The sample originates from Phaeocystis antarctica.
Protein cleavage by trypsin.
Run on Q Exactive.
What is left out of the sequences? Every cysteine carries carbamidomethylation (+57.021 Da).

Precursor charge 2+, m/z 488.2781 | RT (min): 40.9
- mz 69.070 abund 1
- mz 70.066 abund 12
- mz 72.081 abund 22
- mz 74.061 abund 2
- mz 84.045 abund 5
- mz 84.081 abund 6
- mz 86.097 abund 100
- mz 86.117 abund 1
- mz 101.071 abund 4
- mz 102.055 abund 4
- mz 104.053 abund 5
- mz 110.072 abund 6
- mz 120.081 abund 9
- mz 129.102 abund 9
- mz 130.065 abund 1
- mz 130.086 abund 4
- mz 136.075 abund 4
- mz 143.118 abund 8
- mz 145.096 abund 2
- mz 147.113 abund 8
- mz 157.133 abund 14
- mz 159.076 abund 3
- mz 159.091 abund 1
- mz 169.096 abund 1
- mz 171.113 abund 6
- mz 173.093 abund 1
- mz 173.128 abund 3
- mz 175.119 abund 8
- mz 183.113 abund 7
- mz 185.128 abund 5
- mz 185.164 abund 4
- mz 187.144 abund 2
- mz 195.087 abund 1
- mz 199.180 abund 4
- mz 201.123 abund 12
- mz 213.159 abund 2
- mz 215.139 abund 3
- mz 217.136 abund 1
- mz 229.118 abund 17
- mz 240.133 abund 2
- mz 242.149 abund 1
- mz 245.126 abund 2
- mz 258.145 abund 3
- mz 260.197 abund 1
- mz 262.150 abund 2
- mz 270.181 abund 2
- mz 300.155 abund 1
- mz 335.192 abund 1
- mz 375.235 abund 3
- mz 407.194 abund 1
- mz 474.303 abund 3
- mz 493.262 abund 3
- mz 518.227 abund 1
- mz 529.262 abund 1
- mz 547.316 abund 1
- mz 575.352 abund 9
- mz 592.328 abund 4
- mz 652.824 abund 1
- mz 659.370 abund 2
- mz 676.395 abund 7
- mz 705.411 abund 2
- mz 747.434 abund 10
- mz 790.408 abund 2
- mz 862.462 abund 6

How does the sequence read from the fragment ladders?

The precursor appears at m/z 488.2781 with charge 2+; its neutral mass is 974.542 Da.

The y ions, taken from the C-terminus, build up from water plus a proton (19.018):
y1 175.119: +156.101 = R
y2 262.150: +87.031 = S
y3 375.235: +113.085 = L/I
y4 474.303: +99.068 = V
y5 575.352: +101.049 = T
y6 676.395: +101.043 = T
y7 747.434: +71.039 = A
y8 862.462: +115.028 = D
The last y ion falls 113.09 short of MH+, which corresponds to L/I

The b-ion series, read from the N-terminus, with a start of 1.007 (one proton):
b2 229.118: +228.111 = a gap that fits D + L/I, or E + V, or M + P (order open)
b3 300.155: +71.037 = A

So the match is LDATTVLSR, and its mass works out to 974.540 Da. Telling L from I takes more than these masses.

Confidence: 99%
Ions assigned: 86.097 -> imm. L/I, 72.081 -> imm. V, 229.118 -> b2, 201.123 -> a2, 747.434 -> y7, 575.352 -> y5, 175.119 -> y1, 676.395 -> y6, 862.462 -> y8, 185.164 -> internal VL-CO, 375.235 -> y3, 474.303 -> y4, 213.159 -> internal VL, 262.150 -> y2, 659.370 -> y6-NH3, 74.061 -> imm. T, 245.126 -> y2-NH3, 145.096 -> internal AT-CO, 173.093 -> internal AT, 300.155 -> b3